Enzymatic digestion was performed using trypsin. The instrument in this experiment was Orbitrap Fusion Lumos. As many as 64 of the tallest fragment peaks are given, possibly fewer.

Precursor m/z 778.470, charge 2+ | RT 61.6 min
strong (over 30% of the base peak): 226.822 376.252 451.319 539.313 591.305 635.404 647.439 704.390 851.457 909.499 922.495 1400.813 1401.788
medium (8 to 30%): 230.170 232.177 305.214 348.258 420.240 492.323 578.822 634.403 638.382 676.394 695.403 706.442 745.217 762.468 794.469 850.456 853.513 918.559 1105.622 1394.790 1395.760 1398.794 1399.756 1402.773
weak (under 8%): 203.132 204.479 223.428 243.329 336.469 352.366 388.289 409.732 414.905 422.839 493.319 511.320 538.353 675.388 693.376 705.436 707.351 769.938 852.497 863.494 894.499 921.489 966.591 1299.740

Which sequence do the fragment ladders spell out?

Since the precursor at m/z 778.470 has charge 2+, its neutral mass is 1554.925 Da.

Reading the y ions from the C-terminus, with water plus a proton (19.018) as the start:
y1 451.319: +432.301 = K(+304.21)
y3 647.439: +196.120 = tentatively P + V, order unknown
y4 762.468: +115.029 = D
y ion 918.559: +156.091 = tentatively R, or G + V, order unknown
Intact peptide (MH+) less the final y ion: 637.37 = tentatively F + W, after taking off the terminal +304.21, order unknown

b series, N-terminal end first, starting from the mass of a proton (1.007):
b1 376.252: +375.245 = A with the terminal +304.21
b2 539.313: +163.061 = Y
b3 638.382: +99.069 = V
b4 695.403: +57.021 = G
b5 794.469: +99.066 = V
b6 909.499: +115.030 = D
b8 1105.622: +196.123 = tentatively P + V, order unknown
Remainder from the last b ion to MH+ minus water: 432.30 = K(+304.21)

These steps get as far as [TMTpro]-AYVGVD{196.123}K[TMTpro], leaving the gaps open.

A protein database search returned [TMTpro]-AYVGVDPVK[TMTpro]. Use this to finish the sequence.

196.123 Da is PV, whose residues add up to 196.121.
The peptide's calculated mass is 1554.927 Da.

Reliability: secure, 99%
Fragment ions:
451.32	y1
647.44	y3
762.47	y4
918.56	y6
376.25	b1
539.31	b2
638.38	b3
695.40	b4
794.47	b5
909.50	b6
1105.62	b8
348.26	a1
511.32	a2
305.21	cleaved tag
Probably mixed in: [TMTpro]-DGNIFAPSK[TMTpro]/2 at m/z 778.95, with y2 538.35, b3 591.31, y3 635.40, b4 704.39, y4 706.44, b5 851.46, y5 853.51, b6 922.50, y6 966.59